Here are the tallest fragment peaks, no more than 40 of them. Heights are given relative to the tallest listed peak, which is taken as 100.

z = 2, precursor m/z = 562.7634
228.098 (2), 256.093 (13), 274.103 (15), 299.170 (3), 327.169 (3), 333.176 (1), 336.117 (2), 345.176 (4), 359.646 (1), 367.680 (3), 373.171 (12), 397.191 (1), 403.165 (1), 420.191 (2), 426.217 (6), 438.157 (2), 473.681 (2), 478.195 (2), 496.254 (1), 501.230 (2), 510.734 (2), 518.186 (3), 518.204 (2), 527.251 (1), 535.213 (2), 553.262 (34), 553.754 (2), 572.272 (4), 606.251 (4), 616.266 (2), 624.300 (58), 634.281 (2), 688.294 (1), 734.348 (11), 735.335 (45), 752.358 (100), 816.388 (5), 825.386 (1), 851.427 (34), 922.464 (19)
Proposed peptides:
1) DSAVQAGYDAK, probability 99%
PTMs: none
Theoretical neutral mass: 1123.5146 Da
Explained intensity: 90%
Bond coverage: 6 of 10
Neutral mass: 1123.512 Da
Annotated peaks:
ion	m/z
b3-H2O	256.093
b3	274.103
int AVQ	299.170
y3	333.176
int GYD	336.117
a4	345.176
y7-H2O^2+	367.680
b4	373.171
int QAGY	420.191
y8^2+	426.217
b5	501.230
y5	553.262
precursor-H2O^2+	553.754
b6	572.272
y6	624.300
y7-H2O	734.348
y7-NH3	735.335
y7	752.358
y8	851.427
y9	922.464

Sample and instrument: Species listed for the study: Pichia kudriavzevii and Pichia kluyveri. The sample: material: cells from culture; treatment: mono-culture. Digestion: trypsin. Acquisition was done on timsTOF Pro.